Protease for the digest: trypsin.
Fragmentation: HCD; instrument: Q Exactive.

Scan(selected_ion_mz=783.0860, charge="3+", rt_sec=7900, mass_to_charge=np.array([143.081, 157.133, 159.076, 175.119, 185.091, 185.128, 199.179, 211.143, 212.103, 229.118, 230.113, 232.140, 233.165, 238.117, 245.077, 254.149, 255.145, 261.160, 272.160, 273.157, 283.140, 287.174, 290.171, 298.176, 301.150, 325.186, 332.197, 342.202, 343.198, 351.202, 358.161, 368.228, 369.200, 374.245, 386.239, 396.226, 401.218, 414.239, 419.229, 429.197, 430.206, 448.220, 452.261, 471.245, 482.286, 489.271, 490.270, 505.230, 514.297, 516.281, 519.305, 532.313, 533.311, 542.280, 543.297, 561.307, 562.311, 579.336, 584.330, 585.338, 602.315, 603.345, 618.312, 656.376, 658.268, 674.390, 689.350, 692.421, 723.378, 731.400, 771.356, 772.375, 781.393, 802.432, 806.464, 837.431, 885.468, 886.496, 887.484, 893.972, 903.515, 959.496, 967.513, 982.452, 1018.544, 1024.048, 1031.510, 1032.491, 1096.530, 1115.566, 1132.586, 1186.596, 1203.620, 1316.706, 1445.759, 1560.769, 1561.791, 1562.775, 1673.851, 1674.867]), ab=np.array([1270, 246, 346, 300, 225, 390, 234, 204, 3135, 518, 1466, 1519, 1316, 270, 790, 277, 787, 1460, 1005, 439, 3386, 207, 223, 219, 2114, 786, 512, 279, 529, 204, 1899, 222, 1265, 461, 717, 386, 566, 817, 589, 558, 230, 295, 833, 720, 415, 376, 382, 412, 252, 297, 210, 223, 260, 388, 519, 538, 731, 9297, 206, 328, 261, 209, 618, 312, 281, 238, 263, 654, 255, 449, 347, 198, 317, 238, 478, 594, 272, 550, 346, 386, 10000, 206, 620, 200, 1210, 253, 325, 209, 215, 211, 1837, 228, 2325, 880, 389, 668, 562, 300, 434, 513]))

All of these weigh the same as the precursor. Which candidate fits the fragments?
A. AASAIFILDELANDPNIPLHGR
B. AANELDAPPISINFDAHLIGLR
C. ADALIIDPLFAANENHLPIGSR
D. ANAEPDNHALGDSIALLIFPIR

(A)

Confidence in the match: very strong, 99%
Interpreted peaks: b_2 = 143.081 | internal-AI-CO = 157.133 | internal-AS = 159.076 | y_1 = 175.119 | internal-AI = 185.128 | internal-IP = 211.143 | b_3-H2O = 212.103 | internal-LD = 229.118 | b_3 = 230.113 | y_2 = 232.140 | internal-IF-CO = 233.165 | internal-DE = 245.077 | internal-SAI-H2O = 254.149 | internal-IF = 261.160 | internal-SAI = 272.160 | a_4 = 273.157 | b_4-H2O = 283.140 | y_5++ = 290.171 | b_4 = 301.150 | internal-PNI = 325.186 | internal-AIF = 332.197 | internal-ILD = 342.202 | internal-ASAI = 343.198 | internal-LDE = 358.161 | y_3 = 369.200 | internal-IFI = 374.245 | a_5 = 386.239 | b_5-H2O = 396.226 | b_5 = 414.239 | internal-SAIF = 419.229 | internal-DELA = 429.197 | y_8++ = 452.261 | internal-ILDE = 471.245 | y_4 = 482.286 | internal-FILD = 489.271 | a_6 = 533.311 | b_6-H2O = 543.297 | b_6 = 561.307 | y_5-NH3 = 562.311 | y_5 = 579.336 | y_11++ = 602.315 | b_7-H2O = 656.376 | b_7 = 674.390 | y_6 = 692.421 | y_13++ = 723.378 | y_14-NH3++ = 772.375 | y_7 = 806.464 | y_15++ = 837.431 | y_16-NH3++ = 885.468 | y_8-NH3 = 886.496 | y_16++ = 893.972 | y_8 = 903.515 | y_17++ = 967.513 | y_9 = 1018.544 | y_18++ = 1024.048 | y_10-NH3 = 1115.566 | y_10 = 1132.586 | y_11-NH3 = 1186.596 | y_11 = 1203.620 | y_12 = 1316.706 | y_13 = 1445.759 | y_14 = 1560.769 | y_15 = 1673.851 | y_15 isotope = 1674.867